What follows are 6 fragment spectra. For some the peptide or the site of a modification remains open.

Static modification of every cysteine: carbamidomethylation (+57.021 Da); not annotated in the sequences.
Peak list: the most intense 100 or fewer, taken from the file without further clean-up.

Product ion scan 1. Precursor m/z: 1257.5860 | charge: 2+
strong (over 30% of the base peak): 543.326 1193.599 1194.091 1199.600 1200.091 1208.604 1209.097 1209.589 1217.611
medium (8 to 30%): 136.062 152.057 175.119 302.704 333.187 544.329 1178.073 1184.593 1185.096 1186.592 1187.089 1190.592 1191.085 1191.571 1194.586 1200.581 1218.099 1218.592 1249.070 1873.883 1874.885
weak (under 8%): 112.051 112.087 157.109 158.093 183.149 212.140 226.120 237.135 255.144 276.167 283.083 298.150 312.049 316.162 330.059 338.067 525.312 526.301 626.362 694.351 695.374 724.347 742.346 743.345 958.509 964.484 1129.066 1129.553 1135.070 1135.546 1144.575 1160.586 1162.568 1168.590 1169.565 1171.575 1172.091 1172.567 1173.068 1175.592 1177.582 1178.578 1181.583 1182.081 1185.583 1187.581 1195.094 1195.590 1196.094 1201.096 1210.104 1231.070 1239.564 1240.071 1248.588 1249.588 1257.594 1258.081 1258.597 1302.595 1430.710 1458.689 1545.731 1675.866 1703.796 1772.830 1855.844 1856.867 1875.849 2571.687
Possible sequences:
- ENTSGPRPYAQTGVSGTST[Phospho]PIGTR, 0.90
Calculated mass: 2513.1548 Da
Peaks accounted for: imm R-NH3 112.087, y1-H2O+ 157.109, y1-NH3+ 158.093, y1+ 175.119, y2+ 276.167, y3-NH3+ 316.162, y3+ 333.187, y5-H2O+ 525.312, y5-NH3+ 526.301, y5+ 543.326, y5+ iso1 544.329, y6-H3PO4+ 626.362, y6+ 724.347, b7+ 742.346, b7+ iso1 743.345, y10-H3PO4+ 958.509, precursor-H3PO4++ 1208.604, precursor-H3PO4++ iso1 1209.097, precursor-H3PO4++ iso2 1209.589, precursor-H2O++ 1248.588, precursor-NH3++ 1249.070, b12+ 1302.595, a14+ 1430.710, b14+ 1458.689, b15+ 1545.731, b17+ 1703.796, y17+ 1772.830, b19-H3PO4+ 1873.883, b19-H3PO4+ iso1 1874.885

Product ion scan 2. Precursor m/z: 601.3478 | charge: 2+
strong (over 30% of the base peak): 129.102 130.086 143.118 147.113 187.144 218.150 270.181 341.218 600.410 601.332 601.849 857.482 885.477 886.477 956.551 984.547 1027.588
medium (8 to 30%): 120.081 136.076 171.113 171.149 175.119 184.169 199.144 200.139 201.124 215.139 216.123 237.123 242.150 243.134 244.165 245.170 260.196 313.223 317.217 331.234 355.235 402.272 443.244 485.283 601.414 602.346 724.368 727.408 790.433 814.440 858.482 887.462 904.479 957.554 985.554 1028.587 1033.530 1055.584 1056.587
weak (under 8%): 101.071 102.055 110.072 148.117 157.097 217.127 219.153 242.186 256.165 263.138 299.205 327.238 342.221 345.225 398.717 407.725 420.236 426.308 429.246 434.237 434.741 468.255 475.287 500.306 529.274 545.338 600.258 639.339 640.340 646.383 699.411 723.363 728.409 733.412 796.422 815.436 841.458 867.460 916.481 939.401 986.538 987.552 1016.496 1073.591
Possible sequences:
- TLNRLESAVAK, 0.99
Calculated mass: 1200.6826 Da
Peaks accounted for: imm E 102.055, y1-H2O+ 129.102, y1-NH3+ 130.086, AV-CO internal 143.118, y1+ 147.113, y1+ iso1 148.117, AV internal 171.113, a2+ 187.144, y2-H2O+ 200.139, y2-NH3+ 201.124, b2+ 215.139, y2+ 218.150, y2+ iso1 219.153, AVA internal 242.150, LE internal 243.134, y3-H2O+ 299.205, y3+ 317.217, b7-H2O++ 398.717, b7++ 407.725, b8-H2O++ 434.237, b8++ 443.244, b4-NH3+ 468.255, y5+ 475.287, b4+ 485.283, y7-H2O+ 699.411, b6+ 727.408, b6+ iso1 728.409, b7-H2O+ 796.422, b7+ 814.440, b7+ iso1 815.436, a8+ 857.482, a8+ iso1 858.482, b8-H2O+ 867.460, b8+ 885.477, b8+ iso1 886.477, a9+ 956.551, a9+ iso1 957.554, b9+ 984.547, b9+ iso1 985.554, y9+ 987.552, a10+ 1027.588, a10+ iso1 1028.587, b10+ 1055.584, b10+ iso1 1056.587

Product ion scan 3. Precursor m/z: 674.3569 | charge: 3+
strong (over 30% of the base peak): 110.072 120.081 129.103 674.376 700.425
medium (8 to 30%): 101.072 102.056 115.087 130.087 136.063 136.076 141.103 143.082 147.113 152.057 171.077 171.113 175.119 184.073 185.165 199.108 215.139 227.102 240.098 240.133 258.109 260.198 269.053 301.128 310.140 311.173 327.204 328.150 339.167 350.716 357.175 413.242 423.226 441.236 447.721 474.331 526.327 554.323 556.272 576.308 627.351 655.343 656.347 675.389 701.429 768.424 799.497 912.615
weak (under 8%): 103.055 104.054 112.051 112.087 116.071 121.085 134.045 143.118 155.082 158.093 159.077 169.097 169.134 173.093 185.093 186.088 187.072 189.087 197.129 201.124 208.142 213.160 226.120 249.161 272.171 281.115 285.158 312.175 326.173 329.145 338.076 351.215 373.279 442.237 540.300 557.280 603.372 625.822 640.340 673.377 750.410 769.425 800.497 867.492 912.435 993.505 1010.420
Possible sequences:
- STS[Phospho]VPTKNDVLVPETLLK, 0.50
- S[Phospho]TSVPTKNDVLVPETLLK, 0.25
- ST[Phospho]SVPTKNDVLVPETLLK, 0.20
The site of the modification is ambiguous.
Peaks accounted for (best match): imm E 102.056, y1-H2O+ 129.103, y1-NH3+ 130.087, y1+ 147.113, b2-H2O+ 171.077, b2+ 189.087, b3-H3PO4+ 258.109, y2+ 260.198, PET-H2O internal 310.140, VPE internal 326.173, PTK internal 327.204, PET internal 328.150, NDV internal 329.145, b3-H2O+ 338.076, y6++ 350.716, y6++ iso1 351.215, b4-H3PO4+ 357.175, y3+ 373.279, PETL internal 441.236, PETL internal iso1 442.237, y4+ 474.331, PETLL internal 554.323, PTKND internal 556.272, PTKND internal iso1 557.280, y5+ 603.372, PTKNDV internal 655.343, PTKNDV internal iso1 656.347, y6+ 700.425, y6+ iso1 701.429, y7+ 799.497, y7+ iso1 800.497, b9-H3PO4+ 912.435, b9+ 1010.420

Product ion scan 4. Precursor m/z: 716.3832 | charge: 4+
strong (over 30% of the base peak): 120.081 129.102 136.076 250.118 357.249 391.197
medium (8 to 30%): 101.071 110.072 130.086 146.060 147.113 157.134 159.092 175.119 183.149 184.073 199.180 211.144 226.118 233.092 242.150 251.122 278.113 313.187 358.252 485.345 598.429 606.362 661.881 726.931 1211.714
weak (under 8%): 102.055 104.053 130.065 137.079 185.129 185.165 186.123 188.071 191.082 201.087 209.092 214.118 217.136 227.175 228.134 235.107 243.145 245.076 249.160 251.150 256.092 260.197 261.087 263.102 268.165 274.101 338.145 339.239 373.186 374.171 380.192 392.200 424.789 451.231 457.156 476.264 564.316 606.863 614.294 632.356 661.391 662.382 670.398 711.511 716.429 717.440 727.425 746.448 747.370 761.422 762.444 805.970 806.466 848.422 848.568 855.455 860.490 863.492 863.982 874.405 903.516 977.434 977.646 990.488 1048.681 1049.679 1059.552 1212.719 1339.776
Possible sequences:
- NYLLNKDEFDSAIQYAEHILKPIK, 0.99
Calculated mass: 2861.4963 Da
Peaks accounted for: imm Q 101.071, imm E 102.055, imm H 110.072, imm F 120.081, y1-H2O+ 129.102, y1-NH3+ 130.086, imm Y 136.076, imm Y iso1 137.079, y1+ 147.113, AI-CO internal 157.134, PI-CO internal 183.149, AI internal 185.129, LL-CO internal 199.180, AE internal 201.087, PI internal 211.144, LL internal 227.175, LN internal 228.134, YA internal 235.107, IQ internal 242.150, NK internal 243.145, DE internal 245.076, a2+ 250.118, a2+ iso1 251.122, HI internal 251.150, DSA-H2O internal 256.092, y2+ 260.197, b2-NH3+ 261.087, FD internal 263.102, DSA internal 274.101, b2+ 278.113, AIQ internal 313.187, AEH internal 338.145, y3-H2O+ 339.239, y3+ 357.249, y3+ iso1 358.252, b3-H2O+ 373.186, b3-NH3+ 374.171, EHI internal 380.192, b3+ 391.197, b3+ iso1 392.200, y7++ 424.789, AEHI internal 451.231, y4+ 485.345, y5+ 598.429, y10++ 606.362, y10++ iso1 606.863, y11-H2O++ 661.391, y11-NH3++ 661.881, y11-NH3++ iso1 662.382, y11++ 670.398, y6+ 711.511, y12++ 726.931, y13++ 762.444, y14++ 805.970, y14++ iso1 806.466, y7+ 848.568, y15++ 863.492, b8+ 990.488, y10+ 1211.714, y10+ iso1 1212.719, y11+ 1339.776

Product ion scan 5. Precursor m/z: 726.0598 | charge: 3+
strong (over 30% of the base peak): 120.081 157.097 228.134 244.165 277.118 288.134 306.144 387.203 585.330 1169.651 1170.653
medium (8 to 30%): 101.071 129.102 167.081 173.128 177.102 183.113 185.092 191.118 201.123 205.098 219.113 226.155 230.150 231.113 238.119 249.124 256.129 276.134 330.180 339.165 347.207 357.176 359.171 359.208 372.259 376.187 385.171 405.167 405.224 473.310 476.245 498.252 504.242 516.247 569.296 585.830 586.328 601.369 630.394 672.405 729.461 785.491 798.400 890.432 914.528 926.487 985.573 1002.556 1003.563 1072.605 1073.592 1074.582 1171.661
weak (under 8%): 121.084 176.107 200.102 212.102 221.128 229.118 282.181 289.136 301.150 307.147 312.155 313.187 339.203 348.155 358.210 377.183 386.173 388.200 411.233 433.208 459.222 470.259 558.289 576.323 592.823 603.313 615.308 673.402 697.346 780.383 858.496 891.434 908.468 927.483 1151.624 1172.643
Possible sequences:
- VGAFEVGFTVPSAEIAQTKPK, 0.99
Calculated mass: 2175.1576 Da
Peaks accounted for: imm Q 101.071, imm F 120.081, imm F iso1 121.084, a2+ 129.102, b2+ 157.097, PS-H2O internal 167.081, TV-CO internal 173.128, GF-CO internal 177.102, TV-H2O internal 183.113, PS internal 185.092, AF-CO internal 191.118, AQ internal 200.102, TV internal 201.123, GF internal 205.098, AF internal 219.113, FT-CO internal 221.128, y2-H2O+ 226.155, b3+ 228.134, EV internal 229.118, TK internal 230.150, FT-H2O internal 231.113, PSA-H2O internal 238.119, y2+ 244.165, FT internal 249.124, PSA internal 256.129, GAF internal 276.134, FE internal 277.118, GFT-H2O internal 288.134, GFT-H2O internal iso1 289.136, AQT internal 301.150, GFT internal 306.144, GFT internal iso1 307.147, IAQ internal 313.187, AFE internal 348.155, QTK internal 358.210, y3+ 372.259, FEV internal 376.187, PSAE internal 385.171, PSAE internal iso1 386.173, FEVG internal 433.208, y4+ 473.310, PSAEI internal 498.252, b5+ 504.242, PSAEIA internal 569.296, y11-H2O++ 576.323, y11++ 585.330, y11++ iso1 585.830, y11++ iso2 586.328, y5+ 601.369, b6+ 603.313, y6+ 672.405, y7+ 785.491, b9-H2O+ 890.432, b9-H2O+ iso1 891.434, b9+ 908.468, y8+ 914.528, y9+ 985.573, y10+ 1072.605, y11-H2O+ 1151.624, y11+ 1169.651, y11+ iso1 1170.653, y11+ iso2 1171.661

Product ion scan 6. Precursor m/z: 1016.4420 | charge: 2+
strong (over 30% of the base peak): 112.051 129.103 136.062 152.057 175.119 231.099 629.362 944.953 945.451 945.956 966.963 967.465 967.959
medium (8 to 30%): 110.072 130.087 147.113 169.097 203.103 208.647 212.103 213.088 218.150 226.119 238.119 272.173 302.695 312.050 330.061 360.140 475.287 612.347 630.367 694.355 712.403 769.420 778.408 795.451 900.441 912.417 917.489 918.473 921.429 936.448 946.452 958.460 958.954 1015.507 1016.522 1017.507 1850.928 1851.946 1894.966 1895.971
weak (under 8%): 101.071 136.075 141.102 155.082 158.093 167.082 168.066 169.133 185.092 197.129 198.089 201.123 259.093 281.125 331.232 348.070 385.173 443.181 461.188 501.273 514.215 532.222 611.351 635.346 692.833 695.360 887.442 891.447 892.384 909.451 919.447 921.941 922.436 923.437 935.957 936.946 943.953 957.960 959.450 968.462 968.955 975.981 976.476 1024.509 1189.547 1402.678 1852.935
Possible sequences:
- TEETATS[Phospho]AHLTT[Phospho]PGGSLAK, 0.70
- TEETAT[Phospho]SAHLTT[Phospho]PGGSLAK, 0.20
The site of the modification is ambiguous.
Peaks accounted for (best match): imm H 110.072, y1-H2O+ 129.103, y1-NH3+ 130.087, y1+ 147.113, y2-NH3+ 201.123, a2+ 203.103, PGG internal 212.103, b2-H2O+ 213.088, y2+ 218.150, b2+ 231.099, y3+ 331.232, b3+ 360.140, b4-H2O+ 443.181, b4+ 461.188, y5+ 475.287, b5-H2O+ 514.215, b5+ 532.222, y7-H2O+ 611.351, y7+ 629.362, y7+ iso1 630.367, y8-H3PO4+ 712.403, y17-H2O++ 892.384, y10+ 1024.509, y14-H3PO4+ 1402.678

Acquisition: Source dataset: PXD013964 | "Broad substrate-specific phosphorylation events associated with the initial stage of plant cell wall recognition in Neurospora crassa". The sample material stems from Neurospora crassa. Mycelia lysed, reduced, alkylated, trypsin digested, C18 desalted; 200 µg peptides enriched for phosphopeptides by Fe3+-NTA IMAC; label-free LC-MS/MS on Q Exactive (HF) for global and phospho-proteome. Digested with trypsin.